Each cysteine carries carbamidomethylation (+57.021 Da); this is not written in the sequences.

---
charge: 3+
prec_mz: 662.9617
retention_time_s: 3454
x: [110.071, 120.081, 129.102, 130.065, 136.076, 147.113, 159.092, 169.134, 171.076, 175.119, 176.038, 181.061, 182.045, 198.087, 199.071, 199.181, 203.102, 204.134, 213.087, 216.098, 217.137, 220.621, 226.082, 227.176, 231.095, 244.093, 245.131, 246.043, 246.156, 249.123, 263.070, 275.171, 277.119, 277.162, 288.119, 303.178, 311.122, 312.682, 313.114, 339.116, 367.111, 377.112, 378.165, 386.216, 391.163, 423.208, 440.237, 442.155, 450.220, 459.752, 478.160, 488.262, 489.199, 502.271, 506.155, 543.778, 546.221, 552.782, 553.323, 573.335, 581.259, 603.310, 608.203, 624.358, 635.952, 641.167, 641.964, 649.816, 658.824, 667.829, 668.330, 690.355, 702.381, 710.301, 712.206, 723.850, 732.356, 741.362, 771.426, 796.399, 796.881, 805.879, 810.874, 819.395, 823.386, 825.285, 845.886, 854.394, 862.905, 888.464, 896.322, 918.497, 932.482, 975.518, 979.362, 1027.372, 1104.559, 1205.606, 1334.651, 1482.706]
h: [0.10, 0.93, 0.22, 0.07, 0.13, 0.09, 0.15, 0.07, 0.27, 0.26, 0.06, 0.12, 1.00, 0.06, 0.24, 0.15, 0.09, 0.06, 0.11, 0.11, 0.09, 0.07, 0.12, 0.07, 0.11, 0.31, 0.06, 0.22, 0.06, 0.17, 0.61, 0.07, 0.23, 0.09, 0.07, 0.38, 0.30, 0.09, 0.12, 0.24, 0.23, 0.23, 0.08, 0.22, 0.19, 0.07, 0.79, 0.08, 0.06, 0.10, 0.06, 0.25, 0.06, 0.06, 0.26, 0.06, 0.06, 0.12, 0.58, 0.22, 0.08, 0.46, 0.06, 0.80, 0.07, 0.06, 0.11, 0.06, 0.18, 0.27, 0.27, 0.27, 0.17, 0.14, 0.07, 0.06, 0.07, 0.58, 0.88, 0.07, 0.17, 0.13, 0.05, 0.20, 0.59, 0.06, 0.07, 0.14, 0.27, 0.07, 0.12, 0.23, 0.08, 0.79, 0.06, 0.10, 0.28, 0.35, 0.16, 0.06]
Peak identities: imm H (110.071), imm F (120.081), y1+ (175.119), b2-CH4SO+ (199.071), int(NE-CO) (216.098), y3++ (220.621), int(NE-H2O) (226.082), int(NE) (244.093), int(EF-CO) (249.123), b2+ (263.070), int(EF) (277.119), y4++ (277.162), int(TEG) (288.119), y2+ (303.178), y5++ (312.682), b3-CH4SO+ (313.114), b3+ (377.112), int(FET) (378.165), y6++ (386.216), int(NEF) (391.163), y3-NH3+ (423.208), y3+ (440.237), b4-CH4SO+ (442.155), y7++ (459.752), a4+ (478.160), y8++ (488.262), b4+ (506.155), y9-H2O++ (543.778), y9++ (552.782), y4+ (553.323), y10++ (603.310), y5+ (624.358), y11-H2O++ (658.824), y11++ (667.829), y11++ M+1 (668.330), y12-H2O++ (732.356), y12++ (741.362), y6+ (771.426), y13-H2O++ (796.881), y13++ (805.879), y14-NH3++ (854.394), y14++ (862.905), y7+ (918.497), y8+ (975.518), y9+ (1104.559), y10+ (1205.606), y11+ (1334.651)
Likeliest peptide: DM(+15.99)NEFETEGFFALHQR, 99%
Mods: oxidation on M2 | Elemental formula: C87H123N23O29S | Mass error: +2.8 ppm | Explained intensity: 64% | Bond coverage: 14 of 15 | Taxon: Homo sapiens | Neutral mass: 1985.863 Da

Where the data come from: In terms of species, the sample is from Homo sapiens. Digest: trypsin. The method of fragmentation was HCD.